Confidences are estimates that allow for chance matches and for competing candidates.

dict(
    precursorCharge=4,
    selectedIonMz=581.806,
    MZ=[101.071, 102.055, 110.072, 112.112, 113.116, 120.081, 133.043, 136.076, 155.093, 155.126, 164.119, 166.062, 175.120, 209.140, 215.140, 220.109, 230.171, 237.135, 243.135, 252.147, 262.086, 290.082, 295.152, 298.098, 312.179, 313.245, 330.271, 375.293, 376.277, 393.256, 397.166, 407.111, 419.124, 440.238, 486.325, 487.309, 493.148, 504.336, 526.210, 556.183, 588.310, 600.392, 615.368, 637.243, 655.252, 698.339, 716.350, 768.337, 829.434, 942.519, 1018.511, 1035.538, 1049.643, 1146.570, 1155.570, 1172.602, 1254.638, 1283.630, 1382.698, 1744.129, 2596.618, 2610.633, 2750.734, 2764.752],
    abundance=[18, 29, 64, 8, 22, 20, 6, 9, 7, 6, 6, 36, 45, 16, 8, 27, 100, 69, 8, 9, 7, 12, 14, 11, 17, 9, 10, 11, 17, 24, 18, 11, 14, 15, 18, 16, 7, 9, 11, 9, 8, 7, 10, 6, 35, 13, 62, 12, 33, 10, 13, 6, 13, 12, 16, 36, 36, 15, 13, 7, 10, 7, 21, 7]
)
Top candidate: VHC[Carbamidomethyl]EELEK[TMT6plex]QLIEFQHR, 0.99
Modified residues: carbamidomethylation on C3 and a TMT 6/10/11-plex tag on K8; Formula: C99[13C]4H163N28[15N]O30S; Calculated monoisotopic mass: 2323.1946 Da; Intensity explained: 67%; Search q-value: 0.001; Protein: Protein Hook homolog 1 (HOOK1, Q9UJC3); Species: Homo sapiens; Order taken from the database: V1-H2, E7-K8, E12-F13
Fragment annotation:
mz,ion
175.120,y1 +R
312.179,y2 +H
440.238,y3 +Q
716.350,y5 +EF
829.434,y6 +I
942.519,y7 +L
237.135,b2 +VH
397.166,b3 +C[Carbamidomethyl]
526.210,b4 +E
655.252,b5 +E
768.337,b6 +L
1254.638,b8 +EK[TMT6plex]
1382.698,b9 +Q
295.152,y2-NH3
698.339,y5-H2O
1035.538,y14-H2O++
637.243,b5-H2O
209.140,a2
215.140,internal EL-CO
243.135,internal EL
262.086,internal C[Carbamidomethyl]E-CO
290.082,internal C[Carbamidomethyl]E
298.098,internal HC[Carbamidomethyl]
419.124,internal C[Carbamidomethyl]EE
486.325,internal K[TMT6plex]Q
487.309,internal EK[TMT6plex]
556.183,internal HC[Carbamidomethyl]EE
600.392,internal LEK[TMT6plex]
615.368,internal EK[TMT6plex]Q
101.071,imm. Q
102.055,imm. E
110.072,imm. H
120.081,imm. F
133.043,imm. C(cam)
230.171,whole tag

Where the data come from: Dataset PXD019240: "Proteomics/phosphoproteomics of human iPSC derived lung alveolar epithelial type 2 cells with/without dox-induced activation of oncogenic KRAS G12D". This sample is of Homo sapiens origin. Sample conditions: strain: iPSC line with NKX2-1 GFP and SFTPC tdTomato reporters; material: iPSC-derived alveolar epithelial type 2 cells; genotype: doxycycline-inducible KRAS G12D in AAVS1; extract: whole proteome; tmt mix: doxycycline vs vehicle. Digested with trypsin. Analysis was carried out on Q Exactive HF-X. Fragment peaks have been charge-reduced to 1+ wherever their charge could be determined.